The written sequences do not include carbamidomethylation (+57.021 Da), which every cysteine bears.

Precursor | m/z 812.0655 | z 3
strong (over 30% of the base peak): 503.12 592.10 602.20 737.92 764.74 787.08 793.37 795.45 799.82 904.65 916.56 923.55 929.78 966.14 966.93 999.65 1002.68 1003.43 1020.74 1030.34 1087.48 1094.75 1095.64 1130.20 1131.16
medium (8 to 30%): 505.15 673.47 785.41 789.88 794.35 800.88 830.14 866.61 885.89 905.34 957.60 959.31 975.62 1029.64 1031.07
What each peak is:
503.12 y4
602.20 y5
737.92 b13++
830.14 y7
916.56 b16++
959.31 y8
966.14 b17++
1030.34 b18++
1094.75 b19++
1130.20 b20++
Candidates, best first: {"KLETDISQ[Deamidated]IQGEMEDIVQEAR isolated at M+1": 0.65, "KLETDISQIQ[Deamidated]GEMEDIVQEAR isolated at M+1": 0.25}
Measured neutral mass: 2433.175 Da (M+1 peak)

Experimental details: Peptides were generated by digestion with trypsin. Spectra were acquired by CID fragmentation. The fragment scans are low resolution (about ±0.5 m/z).